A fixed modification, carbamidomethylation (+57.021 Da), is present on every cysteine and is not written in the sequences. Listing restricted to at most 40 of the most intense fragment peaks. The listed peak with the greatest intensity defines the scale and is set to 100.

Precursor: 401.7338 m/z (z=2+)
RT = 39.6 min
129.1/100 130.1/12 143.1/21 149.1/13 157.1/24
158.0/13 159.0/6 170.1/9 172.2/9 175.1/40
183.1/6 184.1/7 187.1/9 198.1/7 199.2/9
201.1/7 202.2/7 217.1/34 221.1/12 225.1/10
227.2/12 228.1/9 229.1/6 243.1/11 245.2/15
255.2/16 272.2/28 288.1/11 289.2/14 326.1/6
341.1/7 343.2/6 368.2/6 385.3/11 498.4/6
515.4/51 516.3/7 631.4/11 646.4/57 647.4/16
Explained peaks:
  175.1 y(1) +R
  289.2 y(2) +N
  515.4 y(4) +LL
  646.4 y(5) +M
  157.1 b(2) +GV
  288.1 b(3) +M
  272.2 y(2)-NH3
  385.3 y(3)-NH3
  498.4 y(4)-NH3
  129.1 a(2)
  516.3 y(4) isotope
  647.4 y(5) isotope
Possible identities:
1. GVMLLNR (confidence 0.95)
Formula: C34H63N11O9S | Mass error: -0.1 ppm | Intensity explained: 55% | Bond coverage: 4 of 6 | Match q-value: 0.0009 | Protein match: Uracil-DNA glycosylase (ung, A0QV01) | Residues: 122-128 | Measured neutral mass: 801.453 Da

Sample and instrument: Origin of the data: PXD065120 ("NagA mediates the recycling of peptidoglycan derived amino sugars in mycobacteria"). The sample was sourced from Mycolicibacterium smegmatis. Experimental condition: material: whole cells; medium: Middlebrook 7H9; time: mid-exponential phase (OD600 0.8); genotype: wild type. Digested with trypsin. Source instrument: Orbitrap Fusion. Expect fragment mass errors of up to 0.5 m/z.